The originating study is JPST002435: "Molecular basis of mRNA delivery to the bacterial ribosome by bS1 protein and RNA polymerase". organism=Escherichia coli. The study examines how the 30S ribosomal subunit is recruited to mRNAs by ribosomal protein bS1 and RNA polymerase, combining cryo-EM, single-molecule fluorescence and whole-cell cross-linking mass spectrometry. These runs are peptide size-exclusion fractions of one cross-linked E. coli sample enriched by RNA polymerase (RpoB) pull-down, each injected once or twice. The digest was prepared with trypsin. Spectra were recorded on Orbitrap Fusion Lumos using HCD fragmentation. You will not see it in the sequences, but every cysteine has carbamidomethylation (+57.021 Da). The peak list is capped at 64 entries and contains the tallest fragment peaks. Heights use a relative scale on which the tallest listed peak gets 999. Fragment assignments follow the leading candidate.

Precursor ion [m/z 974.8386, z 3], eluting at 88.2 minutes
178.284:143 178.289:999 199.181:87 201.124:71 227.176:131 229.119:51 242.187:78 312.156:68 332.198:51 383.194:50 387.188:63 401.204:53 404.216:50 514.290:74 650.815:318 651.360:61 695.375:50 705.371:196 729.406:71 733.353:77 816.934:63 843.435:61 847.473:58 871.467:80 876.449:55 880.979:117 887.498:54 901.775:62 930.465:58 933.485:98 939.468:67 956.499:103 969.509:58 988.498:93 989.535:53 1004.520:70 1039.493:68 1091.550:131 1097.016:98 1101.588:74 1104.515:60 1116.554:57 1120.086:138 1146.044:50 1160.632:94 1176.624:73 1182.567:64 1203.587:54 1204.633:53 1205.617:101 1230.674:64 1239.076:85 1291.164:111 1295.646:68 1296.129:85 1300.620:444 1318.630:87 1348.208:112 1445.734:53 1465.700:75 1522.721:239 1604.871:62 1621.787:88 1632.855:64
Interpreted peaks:
| m/z | ion |
|---|---|
| 201.124 | a2 |
| 229.119 | b2 |
| 312.156 | b3-18 |
| 383.194 | b4-18 |
| 387.188 | y3-17 |
| 401.204 | b4 |
| 404.216 | y3 |
| 514.290 | b5 |
| 650.815 | y10-18^2 |
| 695.375 | b8-18 |
| 733.353 | y11^2 |
| 876.449 | b9 |
| 988.498 | y8 |
| 989.535 | b10 |
| 1116.554 | y9 |
| 1230.674 | b13 |
| 1300.620 | y10-18 |
| 1318.630 | y10 |
| 1465.700 | y11 |
| 1522.721 | y12 |
| 1604.871 | b17 |
| 1621.787 | y13 |
Top hit: EVTALGAAYLAGLAVGFW(ox)QNLDELQEK
Chance of being right: 90%
PTMs: oxidation on W18 | Theoretical neutral mass: 2921.4811 Da | Explained intensity: 34% | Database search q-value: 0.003 | Source protein: Glycerol kinase (glpK, P0A6F4) | Residues: 438-464 | Protein's organism: Escherichia coli